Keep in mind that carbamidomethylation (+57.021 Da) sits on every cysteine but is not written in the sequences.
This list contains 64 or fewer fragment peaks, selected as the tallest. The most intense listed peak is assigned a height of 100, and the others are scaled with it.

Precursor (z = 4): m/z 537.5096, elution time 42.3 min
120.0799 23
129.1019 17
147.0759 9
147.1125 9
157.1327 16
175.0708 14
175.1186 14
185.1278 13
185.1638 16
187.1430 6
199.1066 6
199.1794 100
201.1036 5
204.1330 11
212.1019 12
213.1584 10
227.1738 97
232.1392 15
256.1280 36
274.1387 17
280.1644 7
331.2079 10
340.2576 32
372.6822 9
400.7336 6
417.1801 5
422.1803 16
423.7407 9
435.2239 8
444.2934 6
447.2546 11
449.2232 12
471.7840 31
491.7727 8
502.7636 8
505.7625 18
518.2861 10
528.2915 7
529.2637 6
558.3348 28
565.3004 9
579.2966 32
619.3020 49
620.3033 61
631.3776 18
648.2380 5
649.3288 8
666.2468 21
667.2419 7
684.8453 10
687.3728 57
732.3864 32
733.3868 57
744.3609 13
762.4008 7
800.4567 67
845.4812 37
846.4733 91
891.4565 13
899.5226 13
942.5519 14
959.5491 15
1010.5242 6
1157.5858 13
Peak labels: [(120.0799, "imm F"), (175.1186, "y_1"), (422.1803, "y_3"), (449.2232, "b_7^2"), (505.7625, "b_8^2"), (579.2966, "b_9^2"), (619.3020, "b_10-17^2"), (648.2380, "y_5-18"), (666.2468, "y_5"), (684.8453, "b_11^2"), (732.3864, "b_12-18^2"), (1010.5242, "b_8"), (1157.5858, "b_9")]
Proposed sequence: KLCNHPFLFPNIEDSCR
Probability: 0.90
Other candidates: -
Theoretical neutral mass: 2146.0088 Da
Share of listed intensity explained: 19%
Cleavages seen: 7 of 16
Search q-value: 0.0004
Neutral mass: 2146.009 Da
Residues whose order the peaks leave open: K1-F7, P10-N11, E13-D14, S15-C16

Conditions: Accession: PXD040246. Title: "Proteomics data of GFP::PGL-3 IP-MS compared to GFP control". The sample is from Caenorhabditis elegans. The enzyme used for digestion was trypsin. Mass spectrometer Orbitrap Exploris 480, fragmentation HCD.